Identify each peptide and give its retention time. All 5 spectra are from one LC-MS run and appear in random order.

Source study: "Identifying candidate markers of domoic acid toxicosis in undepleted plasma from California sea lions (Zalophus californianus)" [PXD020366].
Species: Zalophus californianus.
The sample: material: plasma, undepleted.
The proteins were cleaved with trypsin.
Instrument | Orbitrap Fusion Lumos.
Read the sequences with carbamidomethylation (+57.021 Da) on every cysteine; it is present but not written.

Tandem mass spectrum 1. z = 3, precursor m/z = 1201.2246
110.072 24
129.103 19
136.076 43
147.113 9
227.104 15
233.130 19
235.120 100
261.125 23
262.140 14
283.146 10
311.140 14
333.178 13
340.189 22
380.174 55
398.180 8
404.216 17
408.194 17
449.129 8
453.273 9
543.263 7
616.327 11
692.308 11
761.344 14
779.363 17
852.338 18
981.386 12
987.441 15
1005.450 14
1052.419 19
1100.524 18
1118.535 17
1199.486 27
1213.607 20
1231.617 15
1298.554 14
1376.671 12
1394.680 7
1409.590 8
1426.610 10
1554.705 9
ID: HPYFYAPELLYYAQQYKQVFAECCQAADK (99%)
Assigned peaks: [(235.120, "b_2"), (380.174, "b_3-H2O"), (136.076, "imm(Y)"), (1199.486, "y_10"), (110.072, "imm(H)"), (261.125, "PY internal"), (340.189, "PEL internal"), (1213.607, "b_10-H2O"), (129.103, "y_1-H2O"), (1052.419, "y_9"), (233.130, "PY-CO internal"), (1100.524, "b_9-H2O"), (852.338, "y_7"), (404.216, "y_4"), (408.194, "PYF internal"), (1118.535, "b_9"), (987.441, "y_16²⁺"), (227.104, "PE internal"), (1231.617, "b_10"), (1298.554, "y_11"), (1005.450, "b_8"), (761.344, "b_6-H2O"), (262.140, "y_2"), (311.140, "YF internal"), (333.178, "y_3"), (981.386, "y_8"), (1376.671, "b_11-H2O"), (692.308, "y_6"), (1426.610, "y_12"), (283.146, "YF-CO internal"), (453.273, "PELL internal"), (147.113, "y_1"), (1554.705, "y_13"), (1409.590, "y_12-NH3"), (398.180, "b_3"), (449.129, "CCQ internal"), (1394.680, "b_11")]
tR = 71.4 min

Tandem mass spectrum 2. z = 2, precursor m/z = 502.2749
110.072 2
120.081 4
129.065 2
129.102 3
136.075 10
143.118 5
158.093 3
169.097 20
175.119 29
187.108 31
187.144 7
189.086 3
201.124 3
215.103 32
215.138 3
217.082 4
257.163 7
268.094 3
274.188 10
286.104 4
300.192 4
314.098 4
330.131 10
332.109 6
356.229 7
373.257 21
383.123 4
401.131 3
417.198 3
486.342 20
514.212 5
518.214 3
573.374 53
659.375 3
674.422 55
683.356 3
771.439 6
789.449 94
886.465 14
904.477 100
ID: VDDTSIVVR (99%)
Assigned peaks: [(904.477, "y_8"), (789.449, "y_7"), (674.422, "y_6"), (573.374, "y_5"), (215.103, "b_2"), (187.108, "a_2"), (175.119, "y_1"), (373.257, "y_3"), (486.342, "y_4"), (886.465, "y_8-H2O"), (330.131, "b_3"), (274.188, "y_2"), (356.229, "y_3-NH3"), (257.163, "y_2-NH3"), (332.109, "DDT internal"), (771.439, "y_7-H2O"), (300.192, "SIV internal"), (217.082, "DT internal"), (314.098, "DDT-H2O internal"), (189.086, "TS internal"), (201.124, "SI internal"), (417.198, "DTSI internal"), (158.093, "y_1-NH3"), (518.214, "b_5")]
tR = 37.5 min

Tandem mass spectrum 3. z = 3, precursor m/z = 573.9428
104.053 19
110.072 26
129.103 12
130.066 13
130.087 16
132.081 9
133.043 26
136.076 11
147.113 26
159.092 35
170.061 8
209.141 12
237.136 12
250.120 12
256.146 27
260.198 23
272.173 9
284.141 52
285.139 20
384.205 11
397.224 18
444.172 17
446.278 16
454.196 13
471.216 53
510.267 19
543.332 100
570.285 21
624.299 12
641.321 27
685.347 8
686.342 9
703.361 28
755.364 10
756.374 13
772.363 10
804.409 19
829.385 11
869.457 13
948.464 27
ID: WFHVAMGSTCPWLK (99%)
Assigned peaks: [(543.332, "y_4"), (471.216, "b_3"), (284.141, "PW internal"), (159.092, "imm(W)"), (703.361, "y_5"), (641.321, "b_5"), (948.464, "y_8"), (256.146, "PW-CO internal"), (133.043, "imm(C(cam))"), (110.072, "imm(H)"), (147.113, "y_1"), (260.198, "y_2"), (570.285, "b_4"), (104.053, "imm(M)"), (804.409, "y_6"), (397.224, "PWL internal"), (444.172, "CPW internal"), (130.087, "y_1-NH3"), (446.278, "y_3"), (237.136, "HV internal"), (129.103, "y_1-H2O"), (209.141, "HV-CO internal"), (384.205, "FHV internal"), (829.385, "b_7"), (772.363, "b_6"), (272.173, "y_4²⁺"), (686.342, "y_5-NH3")]
tR = 62.1 min

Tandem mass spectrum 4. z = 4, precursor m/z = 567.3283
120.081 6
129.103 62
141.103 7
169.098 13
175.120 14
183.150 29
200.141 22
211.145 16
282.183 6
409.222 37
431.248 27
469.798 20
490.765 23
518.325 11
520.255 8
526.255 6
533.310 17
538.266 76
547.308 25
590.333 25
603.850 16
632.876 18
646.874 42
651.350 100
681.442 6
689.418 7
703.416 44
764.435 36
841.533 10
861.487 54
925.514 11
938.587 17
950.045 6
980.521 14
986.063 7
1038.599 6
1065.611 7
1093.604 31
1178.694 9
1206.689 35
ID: AKPALEDLRQGLLPLLESFR (99%)
Assigned peaks: [(651.350, "y_5"), (538.266, "y_4"), (861.487, "y_7"), (703.416, "b_13²⁺"), (646.874, "b_12²⁺"), (409.222, "y_3"), (764.435, "y_6"), (183.150, "LP-CO internal"), (431.248, "y_7²⁺"), (590.333, "b_11²⁺"), (200.141, "b_2"), (211.145, "LP internal"), (175.120, "y_1"), (169.098, "PA internal"), (520.255, "y_4-H2O"), (141.103, "PA-CO internal"), (950.045, "y_16²⁺"), (282.183, "PAL internal"), (120.081, "imm(F)"), (526.255, "PALED internal")]
tR = 71.9 min

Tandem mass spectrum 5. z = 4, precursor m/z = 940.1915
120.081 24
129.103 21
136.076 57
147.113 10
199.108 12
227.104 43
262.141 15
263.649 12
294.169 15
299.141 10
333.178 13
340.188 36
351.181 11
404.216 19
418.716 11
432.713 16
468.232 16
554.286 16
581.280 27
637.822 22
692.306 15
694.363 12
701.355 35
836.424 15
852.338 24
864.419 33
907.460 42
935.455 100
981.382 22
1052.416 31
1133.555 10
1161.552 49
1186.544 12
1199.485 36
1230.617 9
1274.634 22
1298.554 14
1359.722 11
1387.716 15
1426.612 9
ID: RHPYFYAPELLYYAQQYKQVFAECCQAADK (99%)
Assigned peaks: [(935.455, "b_7"), (136.076, "imm(Y)"), (1161.552, "b_9"), (227.104, "PE internal"), (907.460, "a_7"), (1199.485, "y_10"), (340.188, "PEL internal"), (701.355, "b_5"), (864.419, "b_6"), (1052.416, "y_9"), (581.280, "b_9²⁺"), (120.081, "imm(F)"), (852.338, "y_7"), (1274.634, "b_10"), (637.822, "b_10²⁺"), (981.382, "y_8"), (129.103, "y_1-H2O"), (404.216, "y_4"), (468.232, "b_7²⁺"), (554.286, "b_4"), (432.713, "b_6²⁺"), (1387.716, "b_11"), (294.169, "b_2"), (692.306, "y_6"), (262.141, "y_2"), (836.424, "a_6"), (1298.554, "y_11"), (333.178, "y_3"), (694.363, "b_11²⁺"), (199.108, "PE-CO internal"), (351.181, "b_5²⁺"), (1359.722, "a_11"), (147.113, "y_1"), (1133.555, "a_9"), (1426.612, "y_12"), (1230.617, "b_19²⁺")]
tR = 69.4 min